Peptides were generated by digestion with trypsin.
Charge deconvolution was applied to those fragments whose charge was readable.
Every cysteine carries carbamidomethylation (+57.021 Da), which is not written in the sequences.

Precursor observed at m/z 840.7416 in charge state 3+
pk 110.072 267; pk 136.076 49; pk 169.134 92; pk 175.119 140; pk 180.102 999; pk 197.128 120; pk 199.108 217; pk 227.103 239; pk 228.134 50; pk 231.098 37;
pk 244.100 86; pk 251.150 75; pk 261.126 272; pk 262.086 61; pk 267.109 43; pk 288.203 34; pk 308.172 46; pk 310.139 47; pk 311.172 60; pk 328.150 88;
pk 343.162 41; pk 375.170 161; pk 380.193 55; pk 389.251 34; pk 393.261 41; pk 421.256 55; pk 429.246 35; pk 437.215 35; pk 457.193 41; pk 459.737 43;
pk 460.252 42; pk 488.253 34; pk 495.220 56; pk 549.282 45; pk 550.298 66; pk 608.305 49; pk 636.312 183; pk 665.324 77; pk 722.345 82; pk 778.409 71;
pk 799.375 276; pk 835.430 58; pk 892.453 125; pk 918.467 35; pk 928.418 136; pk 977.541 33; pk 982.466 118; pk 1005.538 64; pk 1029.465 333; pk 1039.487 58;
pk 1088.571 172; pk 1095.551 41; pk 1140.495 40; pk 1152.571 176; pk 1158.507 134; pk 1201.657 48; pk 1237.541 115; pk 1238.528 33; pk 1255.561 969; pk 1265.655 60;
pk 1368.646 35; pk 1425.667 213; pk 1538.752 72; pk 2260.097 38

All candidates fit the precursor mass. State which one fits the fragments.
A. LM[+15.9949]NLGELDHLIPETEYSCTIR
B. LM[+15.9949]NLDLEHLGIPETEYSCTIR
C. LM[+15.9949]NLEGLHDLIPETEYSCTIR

B, LM[+15.9949]NLDLEHLGIPETEYSCTIR. How many b and y ions does each candidate match? 18 for A, 21 for B and 18 for C.

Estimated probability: 0.99
Assignments: 175.119 y1+; 288.203 y2+; 389.251 y3+; 549.282 y4+; 636.312 y5+; 799.375 y6+; 928.418 y7+; 1029.465 y8+; 1158.507 y9+; 1255.561 y10+; 1368.646 y11+; 1425.667 y12+; 1538.752 y13+; 2260.097 y19+; 261.126 b2+; 375.170 b3+; 488.253 b4+; 982.466 b8+; 1095.551 b9+; 1152.571 b10+; 1265.655 b11+; 1140.495 y9-H2O+; 1237.541 y10-H2O+; 1238.528 y10-NH3+; 197.128 b2-CH4SO+; 311.172 b3-CH4SO+; 918.467 b8-CH4SO+; 1088.571 b10-CH4SO+; 1201.657 b11-CH4SO+; 199.108 int PE-CO; 227.103 int PE; 228.134 int NL; 231.098 int ET; 251.150 int HL; 262.086 int M[+15.9949]N; 267.109 int EH; 308.172 int HLG; 310.139 int PET-H2O; 328.150 int PET; 343.162 int NLD; 380.193 int LEH; 421.256 int HLGI; 437.215 int EHLG; 457.193 int PETE; 495.220 int DLEH; 110.072 imm(H); 136.076 imm(Y)